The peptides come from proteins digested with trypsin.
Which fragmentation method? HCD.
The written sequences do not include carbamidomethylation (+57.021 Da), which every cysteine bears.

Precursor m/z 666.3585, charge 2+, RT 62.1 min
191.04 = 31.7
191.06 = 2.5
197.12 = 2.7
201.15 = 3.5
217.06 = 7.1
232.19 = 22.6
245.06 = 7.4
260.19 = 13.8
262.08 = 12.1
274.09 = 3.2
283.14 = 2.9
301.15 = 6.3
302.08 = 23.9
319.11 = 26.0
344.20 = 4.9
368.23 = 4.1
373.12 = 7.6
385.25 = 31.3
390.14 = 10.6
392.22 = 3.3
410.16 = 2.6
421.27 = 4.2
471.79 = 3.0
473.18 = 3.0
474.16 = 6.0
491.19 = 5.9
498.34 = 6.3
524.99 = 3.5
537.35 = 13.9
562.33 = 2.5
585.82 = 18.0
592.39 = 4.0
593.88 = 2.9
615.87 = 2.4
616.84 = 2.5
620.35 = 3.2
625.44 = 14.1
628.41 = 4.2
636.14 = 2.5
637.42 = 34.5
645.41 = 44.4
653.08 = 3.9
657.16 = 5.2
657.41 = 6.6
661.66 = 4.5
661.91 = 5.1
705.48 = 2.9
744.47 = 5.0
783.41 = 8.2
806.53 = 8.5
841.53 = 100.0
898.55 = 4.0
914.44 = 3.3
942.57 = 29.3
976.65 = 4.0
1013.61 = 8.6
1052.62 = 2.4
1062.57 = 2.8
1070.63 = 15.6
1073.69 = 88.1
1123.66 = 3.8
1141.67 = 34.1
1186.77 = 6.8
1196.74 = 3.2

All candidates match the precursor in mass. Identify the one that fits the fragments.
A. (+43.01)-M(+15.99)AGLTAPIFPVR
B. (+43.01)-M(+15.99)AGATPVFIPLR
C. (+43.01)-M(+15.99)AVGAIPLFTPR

The answer is (+43.01)-M(+15.99)AGATPVFIPLR, option B. Counting the matched b and y ions gives 5 for A, 14 for B and 3 for C.

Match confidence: very high
Labelled peaks: b2 at 262.08; internal AGAT at 301.15; b3 at 319.11; internal PVF at 344.20; y3-NH3 at 368.23; y3 at 385.25; b4 at 390.14; y7^2 at 421.27; y8^2 at 471.79; b5-H2O at 473.18; b5 at 491.19; y11-H2O^2 at 562.33; y5 at 645.41; y6 at 744.47; y7 at 841.53; y8 at 942.57; y9 at 1013.61; y10-H2O at 1052.62; y10 at 1070.63; y11-H2O at 1123.66; y11 at 1141.67